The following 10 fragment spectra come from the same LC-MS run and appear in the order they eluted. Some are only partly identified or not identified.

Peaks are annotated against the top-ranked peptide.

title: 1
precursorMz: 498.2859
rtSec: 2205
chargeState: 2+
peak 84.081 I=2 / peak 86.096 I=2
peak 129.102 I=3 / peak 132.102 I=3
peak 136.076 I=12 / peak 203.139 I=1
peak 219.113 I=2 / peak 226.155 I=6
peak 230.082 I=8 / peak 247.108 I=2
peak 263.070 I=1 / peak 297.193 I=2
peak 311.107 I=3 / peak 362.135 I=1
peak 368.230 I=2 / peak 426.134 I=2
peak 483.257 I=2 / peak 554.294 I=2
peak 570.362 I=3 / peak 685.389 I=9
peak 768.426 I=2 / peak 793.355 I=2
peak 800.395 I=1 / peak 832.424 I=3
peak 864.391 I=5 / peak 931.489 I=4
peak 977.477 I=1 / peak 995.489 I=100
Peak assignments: nothing assigned
Best match: unidentified
Seems to contain ions of: YM[Oxidation]DAPKAAL, 2+, precursor 498.25. Ions: y1 at 132.10; y2 at 203.14; b2 at 311.11; b3 at 426.13; y6 at 570.36; y7 at 685.39; b7 at 793.36; y8 at 832.42; b8 at 864.39

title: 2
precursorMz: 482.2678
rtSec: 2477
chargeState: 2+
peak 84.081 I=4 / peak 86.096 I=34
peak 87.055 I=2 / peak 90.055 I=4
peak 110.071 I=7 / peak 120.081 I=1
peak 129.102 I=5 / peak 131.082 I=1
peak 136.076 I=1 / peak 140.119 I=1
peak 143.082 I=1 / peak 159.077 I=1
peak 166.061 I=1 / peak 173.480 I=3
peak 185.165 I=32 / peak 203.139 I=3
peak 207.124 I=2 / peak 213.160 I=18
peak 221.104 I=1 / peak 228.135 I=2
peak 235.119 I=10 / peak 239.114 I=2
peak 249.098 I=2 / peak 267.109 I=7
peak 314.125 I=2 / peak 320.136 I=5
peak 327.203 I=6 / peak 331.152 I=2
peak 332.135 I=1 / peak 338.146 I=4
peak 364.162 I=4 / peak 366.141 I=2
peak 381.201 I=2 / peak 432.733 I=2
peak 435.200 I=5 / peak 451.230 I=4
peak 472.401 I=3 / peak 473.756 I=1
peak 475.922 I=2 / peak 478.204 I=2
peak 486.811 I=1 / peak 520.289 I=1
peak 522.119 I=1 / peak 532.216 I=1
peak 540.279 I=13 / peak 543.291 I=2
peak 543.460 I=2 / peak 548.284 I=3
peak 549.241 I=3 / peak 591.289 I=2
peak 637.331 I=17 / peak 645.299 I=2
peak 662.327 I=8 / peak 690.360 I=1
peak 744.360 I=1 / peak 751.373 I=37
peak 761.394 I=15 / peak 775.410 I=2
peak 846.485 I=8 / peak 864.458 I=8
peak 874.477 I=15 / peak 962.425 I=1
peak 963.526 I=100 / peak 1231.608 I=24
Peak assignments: y1 at 90.06; y2 at 203.14; y5 at 540.28; y6 at 637.33; y7 at 751.37; y8 at 864.46; y8++ at 432.73; b2 at 213.16; b3 at 327.20; b6 at 690.36; b7 at 761.39; b7++ at 381.20; b8 at 874.48; a2 at 185.17; a8 at 846.49; prec-NH3++ at 473.76; prec at 963.53; internal PH-CO at 207.12; internal LN at 228.14; internal PH at 235.12; internal HE-CO at 239.11; internal HE-H2O at 249.10; internal HE at 267.11; internal HEA-H2O at 320.14; internal HEA at 338.15; internal PHE at 364.16; internal PHEA at 435.20; internal HEAL at 451.23; internal NPHE at 478.20; internal PHEAL at 548.28; Imm-L/I at 86.10; Imm-N at 87.06; Imm-H at 110.07
Best match: VLNPHEALA, 99%
Calculated monoisotopic mass: 962.5185 Da
Precursor error: +2.6 ppm
Share of listed intensity explained: 81%
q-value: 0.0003

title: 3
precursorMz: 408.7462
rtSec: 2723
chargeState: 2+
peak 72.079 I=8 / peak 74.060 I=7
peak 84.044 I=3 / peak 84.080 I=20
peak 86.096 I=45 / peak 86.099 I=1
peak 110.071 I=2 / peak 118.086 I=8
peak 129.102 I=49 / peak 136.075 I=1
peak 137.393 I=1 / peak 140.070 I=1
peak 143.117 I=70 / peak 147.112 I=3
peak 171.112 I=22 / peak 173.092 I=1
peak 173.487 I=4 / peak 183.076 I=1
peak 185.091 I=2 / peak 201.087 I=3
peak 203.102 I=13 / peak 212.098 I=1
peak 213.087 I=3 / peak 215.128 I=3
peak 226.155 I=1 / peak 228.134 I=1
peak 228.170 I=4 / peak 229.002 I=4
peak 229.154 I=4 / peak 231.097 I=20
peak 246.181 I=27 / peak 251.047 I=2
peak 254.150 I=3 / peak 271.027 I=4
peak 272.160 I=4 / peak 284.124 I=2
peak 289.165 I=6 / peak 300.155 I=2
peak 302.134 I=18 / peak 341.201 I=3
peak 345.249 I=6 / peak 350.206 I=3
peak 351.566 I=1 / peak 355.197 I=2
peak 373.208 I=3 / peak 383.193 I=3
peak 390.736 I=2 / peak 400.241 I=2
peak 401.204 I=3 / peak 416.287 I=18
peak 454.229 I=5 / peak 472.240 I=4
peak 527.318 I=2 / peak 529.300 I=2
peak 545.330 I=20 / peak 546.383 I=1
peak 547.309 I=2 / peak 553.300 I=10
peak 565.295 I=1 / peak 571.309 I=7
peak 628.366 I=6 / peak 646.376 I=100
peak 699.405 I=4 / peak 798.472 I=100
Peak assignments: y1 at 118.09; y2 at 246.18; y3 at 345.25; y4 at 416.29; y5 at 545.33; y6 at 646.38; b2 at 171.11; b3 at 272.16; b4 at 401.20; b5 at 472.24; b6 at 571.31; b7 at 699.41; b7++ at 350.21; y2-H2O at 228.17; y2-NH3 at 229.15; y5-H2O at 527.32; y6-H2O at 628.37; b3-H2O at 254.15; b4-H2O at 383.19; b5-H2O at 454.23; b6-H2O at 553.30; b7-H2O++ at 341.20; a2 at 143.12; a4 at 373.21; internal EA-CO at 173.09; internal EA-H2O at 183.08; internal EA at 201.09; internal TE-CO at 203.10; internal TE-H2O at 213.09; internal TE at 231.10; internal TEA-H2O at 284.12; internal EAV at 300.16; internal TEA at 302.13; Imm-V at 72.08; Imm-T at 74.06; Imm-E-H2O at 84.04; Imm-K-NH3 at 84.08; Imm-L/I at 86.10
Best match: GLTEAVKV, 99%
Calculated monoisotopic mass: 815.4753 Da
Precursor error: +3.2 ppm
Share of listed intensity explained: 71%
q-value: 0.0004

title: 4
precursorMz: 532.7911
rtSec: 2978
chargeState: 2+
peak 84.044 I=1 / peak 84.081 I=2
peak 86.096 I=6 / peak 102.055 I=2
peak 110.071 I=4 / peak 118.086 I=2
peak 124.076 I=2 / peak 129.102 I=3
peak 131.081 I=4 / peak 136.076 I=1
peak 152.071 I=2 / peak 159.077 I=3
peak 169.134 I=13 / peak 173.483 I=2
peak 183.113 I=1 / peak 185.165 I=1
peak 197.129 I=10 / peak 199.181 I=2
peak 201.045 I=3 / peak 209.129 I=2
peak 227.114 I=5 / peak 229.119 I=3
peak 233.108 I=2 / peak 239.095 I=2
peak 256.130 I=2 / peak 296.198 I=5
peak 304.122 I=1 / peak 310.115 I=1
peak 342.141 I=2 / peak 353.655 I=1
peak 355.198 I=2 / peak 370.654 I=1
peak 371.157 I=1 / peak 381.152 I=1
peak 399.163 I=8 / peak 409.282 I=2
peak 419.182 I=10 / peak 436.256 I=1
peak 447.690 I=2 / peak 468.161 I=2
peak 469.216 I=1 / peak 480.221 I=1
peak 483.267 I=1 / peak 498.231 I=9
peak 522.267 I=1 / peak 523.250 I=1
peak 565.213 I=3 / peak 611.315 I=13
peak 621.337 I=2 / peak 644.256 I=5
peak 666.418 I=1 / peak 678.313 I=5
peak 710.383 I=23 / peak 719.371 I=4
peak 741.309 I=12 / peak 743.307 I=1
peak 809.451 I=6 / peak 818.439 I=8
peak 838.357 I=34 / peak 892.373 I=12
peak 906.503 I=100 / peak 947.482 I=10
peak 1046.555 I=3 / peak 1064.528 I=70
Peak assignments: y2 at 227.11; y3 at 342.14; y4 at 399.16; y5 at 498.23; y6 at 611.32; y7 at 710.38; y8 at 809.45; y9 at 906.50; b2 at 159.08; b3 at 256.13; b4 at 355.20; b7 at 666.42; y4-H2O at 381.15; y5-H2O at 480.22; b5-H2O at 436.26; a2 at 131.08; internal PV-CO at 169.13; internal PV at 197.13; internal PVV at 296.20; internal GDH at 310.12; internal PVVL at 409.28; Imm-L/I at 86.10; Imm-H at 110.07
Best match: SAPVVLVGDHA, 99%
Calculated monoisotopic mass: 1063.5662 Da
Precursor error: +1.3 ppm
Share of listed intensity explained: 50%
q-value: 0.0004

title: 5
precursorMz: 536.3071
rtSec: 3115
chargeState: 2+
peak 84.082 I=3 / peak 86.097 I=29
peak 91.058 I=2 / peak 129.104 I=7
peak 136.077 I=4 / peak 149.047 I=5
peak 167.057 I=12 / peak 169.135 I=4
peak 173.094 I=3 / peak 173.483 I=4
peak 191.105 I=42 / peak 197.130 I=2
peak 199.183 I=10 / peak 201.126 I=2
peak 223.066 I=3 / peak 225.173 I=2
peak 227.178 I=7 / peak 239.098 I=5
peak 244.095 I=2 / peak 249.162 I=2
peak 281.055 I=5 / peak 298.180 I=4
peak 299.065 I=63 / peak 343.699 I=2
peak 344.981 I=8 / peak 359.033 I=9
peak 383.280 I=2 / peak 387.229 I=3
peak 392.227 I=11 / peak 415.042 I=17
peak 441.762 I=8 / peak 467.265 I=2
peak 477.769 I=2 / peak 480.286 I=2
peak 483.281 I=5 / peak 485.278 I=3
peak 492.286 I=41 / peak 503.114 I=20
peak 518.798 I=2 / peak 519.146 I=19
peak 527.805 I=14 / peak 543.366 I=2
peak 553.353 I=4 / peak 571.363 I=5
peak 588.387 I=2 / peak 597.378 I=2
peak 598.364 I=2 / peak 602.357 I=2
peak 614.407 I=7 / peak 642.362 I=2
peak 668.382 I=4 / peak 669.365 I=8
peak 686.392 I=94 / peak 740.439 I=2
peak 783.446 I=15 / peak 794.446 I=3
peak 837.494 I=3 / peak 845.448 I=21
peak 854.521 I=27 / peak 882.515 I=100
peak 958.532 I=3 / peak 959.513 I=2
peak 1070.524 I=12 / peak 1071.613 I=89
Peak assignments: nothing assigned
Best match: unidentified

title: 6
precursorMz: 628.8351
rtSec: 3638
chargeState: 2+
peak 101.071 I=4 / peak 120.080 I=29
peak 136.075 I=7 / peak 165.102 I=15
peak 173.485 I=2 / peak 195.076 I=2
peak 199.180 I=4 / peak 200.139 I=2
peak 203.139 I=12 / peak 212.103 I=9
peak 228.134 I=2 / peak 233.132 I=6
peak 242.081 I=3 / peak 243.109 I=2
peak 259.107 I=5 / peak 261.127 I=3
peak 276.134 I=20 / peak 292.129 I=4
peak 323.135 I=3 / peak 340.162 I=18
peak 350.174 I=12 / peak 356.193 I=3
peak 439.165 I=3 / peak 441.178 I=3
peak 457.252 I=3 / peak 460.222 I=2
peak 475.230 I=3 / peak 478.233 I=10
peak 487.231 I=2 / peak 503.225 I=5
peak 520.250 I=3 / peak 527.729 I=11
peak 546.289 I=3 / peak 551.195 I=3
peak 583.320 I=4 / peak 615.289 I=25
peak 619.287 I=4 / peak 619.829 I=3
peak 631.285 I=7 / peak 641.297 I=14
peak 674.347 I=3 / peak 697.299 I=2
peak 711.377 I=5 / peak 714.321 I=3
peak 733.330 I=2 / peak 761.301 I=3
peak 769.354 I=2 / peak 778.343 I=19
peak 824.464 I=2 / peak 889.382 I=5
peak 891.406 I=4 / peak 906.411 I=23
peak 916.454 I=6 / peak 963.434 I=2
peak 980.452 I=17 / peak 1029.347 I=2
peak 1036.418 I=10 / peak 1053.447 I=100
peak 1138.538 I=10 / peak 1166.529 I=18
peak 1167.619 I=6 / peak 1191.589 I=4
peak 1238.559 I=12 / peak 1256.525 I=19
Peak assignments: y5 at 546.29; y6 at 674.35; b2 at 228.13; b3 at 356.19; b5 at 583.32; b6 at 711.38; b7 at 824.46; b10 at 1167.62; a2 at 200.14; prec-H2O++ at 619.83; Imm-Q at 101.07
Best match: NLQNLQIQNTA, 90%
Calculated monoisotopic mass: 1255.6521 Da
Precursor error: +2.8 ppm
Share of listed intensity explained: 7%
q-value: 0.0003
Another precursor seems to contribute: FQPNQYQM[Oxidation]LA, 2+, precursor 628.29. Ions: y2 at 203.14; b2 at 276.13; y3 at 350.17; y4 at 478.23; b4 at 487.23; b5 at 615.29; y5 at 641.30; y6 at 769.35; b7 at 906.41; y8 at 980.45; b8 at 1053.45; b9 at 1166.53

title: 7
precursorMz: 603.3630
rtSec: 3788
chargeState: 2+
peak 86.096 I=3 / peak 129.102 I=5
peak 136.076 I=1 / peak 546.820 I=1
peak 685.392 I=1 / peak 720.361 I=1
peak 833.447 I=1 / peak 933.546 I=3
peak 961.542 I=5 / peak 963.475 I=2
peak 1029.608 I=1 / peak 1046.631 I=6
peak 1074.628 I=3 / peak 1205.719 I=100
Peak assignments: b6 at 685.39; b8 at 961.54; b9 at 1074.63; a8 at 933.55; a9 at 1046.63; prec at 1205.72; Imm-L/I at 86.10; Imm-Y at 136.08
Best match: KLEEGKYLIL, 90%
Calculated monoisotopic mass: 1204.7067 Da
Precursor error: +3.9 ppm
Share of listed intensity explained: 91%
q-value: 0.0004

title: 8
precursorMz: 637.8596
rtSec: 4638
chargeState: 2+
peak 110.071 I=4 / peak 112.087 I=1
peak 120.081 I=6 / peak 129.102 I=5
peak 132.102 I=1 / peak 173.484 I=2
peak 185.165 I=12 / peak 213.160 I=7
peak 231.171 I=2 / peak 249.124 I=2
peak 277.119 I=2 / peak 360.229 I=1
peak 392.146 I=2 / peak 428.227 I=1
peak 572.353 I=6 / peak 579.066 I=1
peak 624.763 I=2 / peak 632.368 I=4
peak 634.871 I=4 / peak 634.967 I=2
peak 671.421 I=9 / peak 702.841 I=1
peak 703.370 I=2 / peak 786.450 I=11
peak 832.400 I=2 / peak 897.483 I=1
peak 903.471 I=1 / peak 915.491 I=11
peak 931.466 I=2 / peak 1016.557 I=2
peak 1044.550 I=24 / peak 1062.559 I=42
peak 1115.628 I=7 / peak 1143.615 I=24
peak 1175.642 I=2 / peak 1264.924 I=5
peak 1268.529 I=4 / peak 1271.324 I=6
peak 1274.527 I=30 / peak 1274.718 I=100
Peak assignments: y1 at 132.10; y2 at 231.17; y5 at 572.35; y6 at 671.42; y7 at 786.45; y8 at 915.49; y9 at 1062.56; y10 at 1175.64; b2 at 213.16; b3 at 360.23; b6 at 703.37; b9 at 1044.55; b10 at 1143.62; y8-H2O at 897.48; a2 at 185.17; a9 at 1016.56; a10 at 1115.63; prec at 1274.72; internal FE-CO at 249.12; internal FE at 277.12; internal FED at 392.15; internal DVGR at 428.23; Imm-R-NH3 at 112.09; Imm-F at 120.08
Best match: VIFEDVGRQVL, 99%
Calculated monoisotopic mass: 1273.7030 Da
Precursor error: +1.3 ppm
Share of listed intensity explained: 79%
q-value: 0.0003

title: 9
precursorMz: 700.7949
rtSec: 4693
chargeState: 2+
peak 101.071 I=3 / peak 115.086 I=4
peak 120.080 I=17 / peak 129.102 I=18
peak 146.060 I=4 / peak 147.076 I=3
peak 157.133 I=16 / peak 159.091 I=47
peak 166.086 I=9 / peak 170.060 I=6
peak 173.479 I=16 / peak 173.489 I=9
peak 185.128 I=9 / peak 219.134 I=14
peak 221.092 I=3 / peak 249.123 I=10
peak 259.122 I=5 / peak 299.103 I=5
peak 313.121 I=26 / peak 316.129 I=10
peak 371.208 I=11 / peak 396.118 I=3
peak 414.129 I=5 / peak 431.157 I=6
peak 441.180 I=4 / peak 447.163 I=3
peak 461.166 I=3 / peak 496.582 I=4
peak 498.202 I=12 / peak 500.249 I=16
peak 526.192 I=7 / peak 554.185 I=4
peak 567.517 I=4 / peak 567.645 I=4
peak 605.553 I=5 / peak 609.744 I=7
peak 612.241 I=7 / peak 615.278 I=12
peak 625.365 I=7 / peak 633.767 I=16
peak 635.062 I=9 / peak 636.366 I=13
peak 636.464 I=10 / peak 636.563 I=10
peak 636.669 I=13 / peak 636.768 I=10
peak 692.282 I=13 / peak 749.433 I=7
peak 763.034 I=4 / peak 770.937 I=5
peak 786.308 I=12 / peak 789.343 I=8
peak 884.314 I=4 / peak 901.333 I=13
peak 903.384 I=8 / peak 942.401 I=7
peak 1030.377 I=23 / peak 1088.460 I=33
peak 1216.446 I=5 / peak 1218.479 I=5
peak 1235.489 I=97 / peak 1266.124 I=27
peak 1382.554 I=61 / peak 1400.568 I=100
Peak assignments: y1 at 166.09; y2 at 313.12; y3 at 441.18; y4 at 498.20; y5 at 612.24; y7 at 786.31; y8 at 901.33; y9 at 1030.38; y10 at 1216.45; b2 at 185.13; b3 at 371.21; b4 at 500.25; b5 at 615.28; b7 at 789.34; b8 at 903.38; b10 at 1088.46; b11 at 1235.49; y2-CH4SO at 249.12; y8-NH3 at 884.31; b9-H2O at 942.40; b11-NH3 at 1218.48; a2 at 157.13; prec-NH3++ at 692.28; prec at 1400.57; internal WE at 316.13; internal WED at 431.16; internal NGQM[Oxidation] at 447.16; Imm-Q at 101.07; Imm-F at 120.08; Imm-W at 159.09
Best match: ALWEDSSNGQM[Oxidation]F, 99%
Calculated monoisotopic mass: 1399.5714 Da
Precursor error: +2.7 ppm
Share of listed intensity explained: 63%
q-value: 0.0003

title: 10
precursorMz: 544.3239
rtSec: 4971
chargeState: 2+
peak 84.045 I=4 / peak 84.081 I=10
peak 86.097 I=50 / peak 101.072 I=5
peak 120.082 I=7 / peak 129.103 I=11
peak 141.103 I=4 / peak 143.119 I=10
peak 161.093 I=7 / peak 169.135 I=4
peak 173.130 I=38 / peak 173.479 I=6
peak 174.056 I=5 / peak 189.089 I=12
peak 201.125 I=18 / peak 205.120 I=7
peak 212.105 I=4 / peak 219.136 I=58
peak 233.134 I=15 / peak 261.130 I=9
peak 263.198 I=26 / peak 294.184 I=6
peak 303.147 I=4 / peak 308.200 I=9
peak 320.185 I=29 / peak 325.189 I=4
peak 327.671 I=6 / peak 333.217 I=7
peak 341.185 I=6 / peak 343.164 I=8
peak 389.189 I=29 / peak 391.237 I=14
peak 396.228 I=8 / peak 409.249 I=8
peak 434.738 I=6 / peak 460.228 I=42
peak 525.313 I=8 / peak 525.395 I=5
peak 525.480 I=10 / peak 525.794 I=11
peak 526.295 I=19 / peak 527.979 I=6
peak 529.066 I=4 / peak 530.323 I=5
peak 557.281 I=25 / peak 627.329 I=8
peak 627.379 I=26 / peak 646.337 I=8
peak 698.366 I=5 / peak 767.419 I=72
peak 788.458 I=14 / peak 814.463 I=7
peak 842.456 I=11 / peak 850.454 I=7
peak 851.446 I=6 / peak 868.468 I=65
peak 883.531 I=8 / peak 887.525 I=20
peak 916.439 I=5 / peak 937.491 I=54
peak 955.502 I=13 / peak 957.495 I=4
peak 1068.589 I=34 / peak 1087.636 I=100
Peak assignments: y2 at 205.12; y3 at 333.22; y7 at 788.46; y8 at 887.53; b2 at 201.13; b8 at 883.53; b4-H2O at 396.23; a2 at 173.13; Imm-E-H2O at 84.05; Imm-K-NH3 at 84.08; Imm-L/I at 86.10
Best match: SIVNEVLKSV, 90%
Calculated monoisotopic mass: 1086.6285 Da
Precursor error: +4.4 ppm
Share of listed intensity explained: 17%
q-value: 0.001
Another precursor seems to contribute: M[Oxidation]LQAPPLTSL, 2+, precursor 543.80. Ions: y2 at 219.14; b2 at 261.13; y3 at 320.19; b3 at 389.19; b4 at 460.23; y5 at 530.32; b5 at 557.28; y6 at 627.38; b7 at 767.42; b8 at 868.47; b9 at 955.50

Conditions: organism=Homo sapiens. Sample conditions: run type: fraction series; strain: SK-N-MC expressing HLA-A*02:01; material: cells; health: Ewing sarcoma; treatment: untreated; extract: HLA class I peptides (bb7.2 immunoprecipitation); fraction: 6. The peptides under study were measured in the absence of a protease digestion step. Spectra from Orbitrap Fusion.